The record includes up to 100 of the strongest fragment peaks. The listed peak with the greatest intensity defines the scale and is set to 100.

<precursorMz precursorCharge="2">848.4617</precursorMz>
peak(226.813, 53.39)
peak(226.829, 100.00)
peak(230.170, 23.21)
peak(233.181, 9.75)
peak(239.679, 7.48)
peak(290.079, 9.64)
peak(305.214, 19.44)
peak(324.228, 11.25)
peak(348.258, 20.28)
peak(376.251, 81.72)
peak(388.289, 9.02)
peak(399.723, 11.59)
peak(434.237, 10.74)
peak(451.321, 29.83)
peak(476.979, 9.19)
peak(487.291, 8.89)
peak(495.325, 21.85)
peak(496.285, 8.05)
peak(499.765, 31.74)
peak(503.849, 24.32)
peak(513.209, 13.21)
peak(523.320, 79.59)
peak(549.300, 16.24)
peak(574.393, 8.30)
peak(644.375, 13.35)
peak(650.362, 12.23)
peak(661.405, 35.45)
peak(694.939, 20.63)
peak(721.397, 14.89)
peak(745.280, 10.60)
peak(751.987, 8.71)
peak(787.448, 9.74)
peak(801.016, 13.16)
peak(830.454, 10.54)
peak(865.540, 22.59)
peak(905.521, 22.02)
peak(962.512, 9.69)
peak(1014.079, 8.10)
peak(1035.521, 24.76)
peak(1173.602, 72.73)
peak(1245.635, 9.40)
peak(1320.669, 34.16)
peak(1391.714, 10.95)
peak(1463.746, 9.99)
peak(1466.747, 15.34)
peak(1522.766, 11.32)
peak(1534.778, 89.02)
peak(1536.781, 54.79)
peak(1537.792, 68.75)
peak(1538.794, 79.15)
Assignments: [(661.405, "y5"), (962.512, "y7 +DW"), (1173.602, "y9 +PN"), (1320.669, "y10 +F"), (376.251, "b1 +[TMTpro]-A"), (523.320, "b2 +F"), (1035.521, "b6"), (434.237, "y3-NH3"), (644.375, "y5-NH3"), (830.454, "y6-NH3"), (348.258, "a1"), (495.325, "a2"), (324.228, "int(PIL)"), (487.291, "int(PILY)"), (513.209, "int(PNDW)"), (305.214, "whole tag")]
Sequence: [TMTpro]-AFPNDWPILYR 99%
Modifications: a TMTpro tag on the N-terminus | Molecular formula: C76[13C]7H119N17[15N]2O19 | Monoisotopic mass: 1694.9105 Da | Intensity explained: 36% | Protein: Tetratricopeptide repeat protein (Bd1291, Q6MNG5) | Precursor neutral mass: 1694.909 Da | Order taken from the database: P3-N4, D5-W6, P7-R11

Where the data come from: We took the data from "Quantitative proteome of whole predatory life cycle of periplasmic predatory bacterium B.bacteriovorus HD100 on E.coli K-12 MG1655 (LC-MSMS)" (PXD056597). Source species: Bdellovibrio bacteriovorus HD100. Cleavage enzyme: trypsin. The data come from Orbitrap Fusion Lumos.